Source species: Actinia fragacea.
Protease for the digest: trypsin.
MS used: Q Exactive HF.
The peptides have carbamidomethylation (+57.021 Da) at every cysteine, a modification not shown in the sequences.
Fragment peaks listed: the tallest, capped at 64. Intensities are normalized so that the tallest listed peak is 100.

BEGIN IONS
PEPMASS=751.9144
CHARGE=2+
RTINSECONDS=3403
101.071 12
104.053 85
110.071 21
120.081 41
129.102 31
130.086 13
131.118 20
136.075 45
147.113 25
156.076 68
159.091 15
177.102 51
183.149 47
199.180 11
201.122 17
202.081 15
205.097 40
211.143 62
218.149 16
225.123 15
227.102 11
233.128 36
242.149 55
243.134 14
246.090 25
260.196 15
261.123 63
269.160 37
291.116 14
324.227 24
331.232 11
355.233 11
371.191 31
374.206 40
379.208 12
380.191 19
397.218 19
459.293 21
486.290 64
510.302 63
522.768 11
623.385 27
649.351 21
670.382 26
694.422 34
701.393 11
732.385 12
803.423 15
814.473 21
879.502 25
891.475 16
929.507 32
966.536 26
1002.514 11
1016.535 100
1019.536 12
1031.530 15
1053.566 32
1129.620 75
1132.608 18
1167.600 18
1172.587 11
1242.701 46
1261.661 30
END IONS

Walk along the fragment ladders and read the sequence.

The precursor has m/z 751.9144 and charge 2+, which gives a neutral mass of 1501.814 Da.

y series, read from the C-terminus, starting from water plus a proton (19.018):
y1 147.113: +128.095 = K
y2 218.149: +71.036 = A
y3 331.232: +113.083 = L/I
y4 459.293: +128.061 = Q
y6 701.393: +242.100 = a mass that would fit N + Q
y7 814.473: +113.080 = L/I
y8 929.507: +115.034 = D
y9 1016.535: +87.028 = S
y10 1129.620: +113.085 = L/I
y11 1242.701: +113.081 = L/I
The last y ion falls 260.12 short of MH+, which corresponds to a mass that would fit L/I + M(+15.99), or P + Y

b ladder, read from the N-terminal end, beginning with a proton (1.007):
b2 261.123: +260.116 = a mass that would fit L/I + M(+15.99), or P + Y
b3 374.206: +113.083 = L/I
b ion 1172.587: +798.381 = unidentified residues
Step from the last b ion to MH+ less water: 312.22 = unidentified residues

Putting the steps together: [260.116]LLSDL[242.100]QLAK. This is not a full sequence. L = Leu or Ile.

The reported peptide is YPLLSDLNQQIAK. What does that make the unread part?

260.116 Da is YP, whose residues add up to 260.116.
242.100 Da is NQ, whose residues add up to 242.102.
Peptide mass: 1501.814 Da (calculated).

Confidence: 99%
Matched peaks: {"101.071": "Imm-Q", "129.102": "y1-H2O+", "130.086": "y1-NH3+", "136.075": "Imm-Y", "147.113": "y1+", "201.122": "y2-NH3+", "218.149": "y2+", "233.128": "a2+", "261.123": "b2+", "324.227": "internal PLL", "331.232": "y3+", "374.206": "b3+", "459.293": "y4+", "670.382": "y12++", "701.393": "y6+", "814.473": "y7+", "929.507": "y8+", "1016.535": "y9+", "1129.620": "y10+", "1172.587": "b10+", "1242.701": "y11+"}